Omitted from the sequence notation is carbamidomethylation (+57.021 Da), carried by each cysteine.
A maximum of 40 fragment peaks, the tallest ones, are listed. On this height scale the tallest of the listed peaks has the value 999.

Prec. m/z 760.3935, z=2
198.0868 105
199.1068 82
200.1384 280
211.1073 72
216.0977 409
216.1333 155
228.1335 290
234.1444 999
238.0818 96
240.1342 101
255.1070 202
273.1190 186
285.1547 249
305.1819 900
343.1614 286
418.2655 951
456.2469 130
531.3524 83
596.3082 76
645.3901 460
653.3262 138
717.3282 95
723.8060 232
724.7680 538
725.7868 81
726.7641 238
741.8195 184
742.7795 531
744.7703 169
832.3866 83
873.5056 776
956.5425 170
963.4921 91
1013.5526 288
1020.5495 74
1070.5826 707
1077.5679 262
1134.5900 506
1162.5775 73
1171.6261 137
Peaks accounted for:
* 234.1444 = y(2) +SK
* 305.1819 = y(3) +A
* 418.2655 = y(4) +L
* 531.3524 = y(5) +I
* 645.3901 = y(6) +N
* 873.5056 = y(8) +LD
* 1020.5495 = y(9) +M(+15.99)
* 1077.5679 = y(10) +G
* 1134.5900 = y(11) +G
* 285.1547 = b(3) +IGN
* 216.1333 = y(2)-18
* 956.5425 = y(9)-64
* 1070.5826 = y(11)-64
* 1171.6261 = y(12)-64
* 198.0868 = int NT-18
* 200.1384 = int NI-28
* 216.0977 = int NT
* 228.1335 = int NI
* 255.1070 = int GNT-18
* 273.1190 = int GNT
* 343.1614 = int LDN
* 456.2469 = int LDNI
Putative peptide: IGNTGGM(+15.99)LDNILASK [0.98]
Modifications: oxidation on M7 | Calculated monoisotopic mass: 1518.7712 Da | Bond coverage: 10 of 14 | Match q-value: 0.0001 | Source protein: ATP-citrate synthase (ACLY, P53396) | Taxon: Homo sapiens | Stretches of unproven order: I1-N3, L8-D9, S14-K15

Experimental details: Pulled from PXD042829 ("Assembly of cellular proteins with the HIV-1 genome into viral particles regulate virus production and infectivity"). Taxon: Homo sapiens. Experimental condition: strain: SupT1; material: Flag immunoprecipitate from cell lysate. Protease: trypsin. Acquisition was done on Q Exactive. The peak lists were processed by MaxQuant, which moves fragments of known charge to their 1+ m/z.